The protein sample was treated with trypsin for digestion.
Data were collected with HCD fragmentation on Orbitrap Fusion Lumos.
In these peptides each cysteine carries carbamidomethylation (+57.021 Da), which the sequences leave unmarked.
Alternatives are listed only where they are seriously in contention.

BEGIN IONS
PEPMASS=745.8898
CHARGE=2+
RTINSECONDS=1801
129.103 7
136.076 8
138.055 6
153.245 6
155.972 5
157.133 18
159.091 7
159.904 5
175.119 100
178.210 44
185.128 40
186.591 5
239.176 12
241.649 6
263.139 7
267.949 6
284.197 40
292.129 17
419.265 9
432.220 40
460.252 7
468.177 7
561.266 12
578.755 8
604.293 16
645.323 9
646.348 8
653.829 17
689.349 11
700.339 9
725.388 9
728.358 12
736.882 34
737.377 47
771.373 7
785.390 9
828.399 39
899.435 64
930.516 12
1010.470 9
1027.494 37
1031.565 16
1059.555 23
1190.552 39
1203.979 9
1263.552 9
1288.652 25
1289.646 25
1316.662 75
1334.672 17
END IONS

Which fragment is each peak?
175.12: y1, 432.22: y4, 561.27: y5, 604.29: y11^2, 653.83: y12^2, 689.35: y13^2, 185.13: b2, 284.20: b3, 930.52: b9, 1059.56: b10, 1316.66: b13, 700.34: y6-NH3, 771.37: y7-NH3, 828.40: y8-NH3, 899.44: y9-NH3, 1027.49: y10-NH3, 1190.55: y11-NH3, 1288.65: y12-H2O, 157.13: a2, 1031.57: a10, 736.88: precursor-H2O^2, 737.38: precursor-NH3^2, 263.14: int. VY, 292.13: int. YQ, 136.08: immonium Y, 1289.65: y12-H2O isotope

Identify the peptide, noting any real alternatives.
LAVYQAGAREGAER
Confidence in the match: very strong
Next best: none close

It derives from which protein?
Apolipoprotein E (APOE, I2CYL7), residues 177 to 190.

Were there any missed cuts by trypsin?
Missed cleavage count: 1; located after R9.

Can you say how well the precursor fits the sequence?
Theoretical m/z 745.8891; mass error +0.9 ppm.